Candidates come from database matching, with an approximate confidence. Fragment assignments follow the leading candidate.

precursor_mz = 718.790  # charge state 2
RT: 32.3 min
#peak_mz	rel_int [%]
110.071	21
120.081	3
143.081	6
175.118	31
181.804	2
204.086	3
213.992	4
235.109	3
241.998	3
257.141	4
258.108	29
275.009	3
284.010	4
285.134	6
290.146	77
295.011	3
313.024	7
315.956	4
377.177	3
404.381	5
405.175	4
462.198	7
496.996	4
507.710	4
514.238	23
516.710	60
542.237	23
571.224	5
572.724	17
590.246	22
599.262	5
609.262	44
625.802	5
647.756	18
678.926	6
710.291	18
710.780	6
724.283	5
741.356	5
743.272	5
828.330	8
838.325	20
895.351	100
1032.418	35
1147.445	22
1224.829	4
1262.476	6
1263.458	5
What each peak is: y8 895.351; y2 290.146; b10^2 516.710; y5 609.262; b10 1032.418; y1 175.118; b3 258.108; a5 514.238; b5 542.237; y10^2 590.246; b11 1147.445; Imm-H 110.071; y7 838.325; y11^2 647.756; p-NH3^2 710.291; b8 828.330; y4 462.198; internal FH 285.134; b2 143.081; b12 1262.476; b6 599.262; y6 724.283; b4 405.175; internal FH-CO 257.141; b10-H2O^2 507.710; Imm-F 120.081
Best match: AADFHGNDFGN[Deamidated]DR
Assignment confidence: 99%
Runners-up: nothing close
Formula: C60H81N19O23; Theoretical neutral mass: 1435.5753 Da; Taxon: Homo sapiens; Order not shown by the fragments: none

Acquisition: The sample was sourced from Homo sapiens. Protease for the digest: trypsin. The method of fragmentation was HCD.